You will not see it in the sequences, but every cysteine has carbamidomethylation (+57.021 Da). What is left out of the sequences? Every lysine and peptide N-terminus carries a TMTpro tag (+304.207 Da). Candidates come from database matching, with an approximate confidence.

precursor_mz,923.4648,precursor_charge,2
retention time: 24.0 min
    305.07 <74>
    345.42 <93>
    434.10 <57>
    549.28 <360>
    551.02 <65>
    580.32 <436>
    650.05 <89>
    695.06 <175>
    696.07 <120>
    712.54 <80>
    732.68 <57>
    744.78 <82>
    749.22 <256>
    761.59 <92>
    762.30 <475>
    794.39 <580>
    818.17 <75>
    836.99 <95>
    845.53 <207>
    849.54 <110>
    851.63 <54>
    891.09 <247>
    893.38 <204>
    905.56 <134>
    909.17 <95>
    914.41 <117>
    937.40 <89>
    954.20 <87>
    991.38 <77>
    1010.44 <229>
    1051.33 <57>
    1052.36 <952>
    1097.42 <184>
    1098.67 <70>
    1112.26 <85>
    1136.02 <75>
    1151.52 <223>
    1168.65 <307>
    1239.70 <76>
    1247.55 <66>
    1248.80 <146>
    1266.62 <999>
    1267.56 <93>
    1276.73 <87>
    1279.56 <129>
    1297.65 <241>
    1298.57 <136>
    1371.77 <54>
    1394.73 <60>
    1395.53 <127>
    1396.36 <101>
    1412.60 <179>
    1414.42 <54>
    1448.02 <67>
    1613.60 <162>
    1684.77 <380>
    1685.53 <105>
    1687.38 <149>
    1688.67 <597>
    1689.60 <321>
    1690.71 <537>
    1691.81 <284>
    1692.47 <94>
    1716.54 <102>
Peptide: EDEASTDVDEK
Estimated confidence: 0.99
PTMs: only the fixed ones
Formula: C64[13C]14H126N14[15N]4O32
Monoisotopic mass: 1844.9137 Da
Mass error: +0.7 ppm
Bonds covered: 10 of 10
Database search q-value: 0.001
Protein: Monocarboxylate transporter 1 (Slc16a1, P53986)
Species: Mus musculus
Residues the ladder does not order: none
Peaks accounted for: 1266.62 -> b9 | 1052.36 -> b7 | 794.39 -> y4 | 580.32 -> y2 | 549.28 -> b2 | 1168.65 -> y8 | 749.22 -> b4 | 1297.65 -> y9 | 1010.44 -> y6 | 1151.52 -> b8 | 1097.42 -> y7 | 1412.60 -> y10 | 1298.57 -> y9 M+1 | 1279.56 -> y9-H2O | 1395.53 -> b10 | 914.41 -> parent-H2O^2 | 1396.36 -> b10 M+1 | 1267.56 -> b9 M+1 | 937.40 -> b6 | 818.17 -> b5-H2O | 1394.73 -> y10-H2O | 434.10 -> b1

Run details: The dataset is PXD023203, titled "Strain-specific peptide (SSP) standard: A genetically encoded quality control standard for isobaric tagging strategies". The sample comes from Mus musculus. Protein digestion was performed with trypsin. Tandem mass spectra were obtained on Orbitrap Eclipse by means of CID fragmentation. Expect fragment mass errors of up to 0.5 m/z.